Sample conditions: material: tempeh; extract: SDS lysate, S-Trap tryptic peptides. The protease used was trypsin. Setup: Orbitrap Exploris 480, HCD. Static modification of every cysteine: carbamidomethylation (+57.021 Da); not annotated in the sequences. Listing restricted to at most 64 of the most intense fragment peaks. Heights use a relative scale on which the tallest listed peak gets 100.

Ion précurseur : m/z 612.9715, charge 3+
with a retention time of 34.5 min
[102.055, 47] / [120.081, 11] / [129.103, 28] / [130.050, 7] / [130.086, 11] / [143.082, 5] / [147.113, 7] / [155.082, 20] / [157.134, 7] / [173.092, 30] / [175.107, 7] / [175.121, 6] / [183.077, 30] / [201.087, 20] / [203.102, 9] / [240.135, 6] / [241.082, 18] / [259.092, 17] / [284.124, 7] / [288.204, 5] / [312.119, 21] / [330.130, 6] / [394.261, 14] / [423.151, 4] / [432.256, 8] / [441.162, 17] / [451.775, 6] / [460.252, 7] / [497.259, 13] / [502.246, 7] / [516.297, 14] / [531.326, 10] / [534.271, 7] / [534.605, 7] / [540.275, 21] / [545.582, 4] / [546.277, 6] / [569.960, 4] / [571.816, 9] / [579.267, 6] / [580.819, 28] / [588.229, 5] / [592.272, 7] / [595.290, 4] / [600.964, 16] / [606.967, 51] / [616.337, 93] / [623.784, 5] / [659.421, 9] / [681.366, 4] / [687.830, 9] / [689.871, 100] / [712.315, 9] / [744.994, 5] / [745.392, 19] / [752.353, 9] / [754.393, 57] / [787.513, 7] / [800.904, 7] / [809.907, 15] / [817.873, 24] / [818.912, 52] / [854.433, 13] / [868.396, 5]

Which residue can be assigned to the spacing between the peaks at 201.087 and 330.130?
The gap is 129.043, which matches glutamate (E), residue mass 129.043.

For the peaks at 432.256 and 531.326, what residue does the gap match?
The spacing of 99.070 matches valine (V), whose residue mass is 99.068.

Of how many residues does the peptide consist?
It contains 15 residues.

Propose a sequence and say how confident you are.
EAEEFAEEDKKVKER (99%)

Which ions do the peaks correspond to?
102.06 [a(1)] | 120.08 [imm. F] | 173.09 [a(2)] | 175.12 [y(1)] | 183.08 [b(2)-H2O] | 201.09 [b(2)] | 241.08 [EE-H2O internal] | 259.09 [EE internal] | 312.12 [b(3)-H2O] | 330.13 [b(3)] | 394.26 [y(6)++] | 432.26 [y(3)] | 441.16 [b(4)-H2O] | 451.78 [y(7)++] | 516.30 [y(8)++] | 531.33 [y(4)] | 546.28 [y(13)+++] | 569.96 [y(14)+++] | 571.82 [y(9)-H2O++] | 580.82 [y(9)++] | 588.23 [b(5)-H2O] | 606.97 [precursor-H2O+++] | 616.34 [y(10)++] | 659.42 [y(5)] | 689.87 [y(11)++] | 745.39 [y(12)-H2O++] | 754.39 [y(12)++] | 787.51 [y(6)] | 809.91 [y(13)-H2O++] | 818.91 [y(13)++] | 854.43 [y(14)++]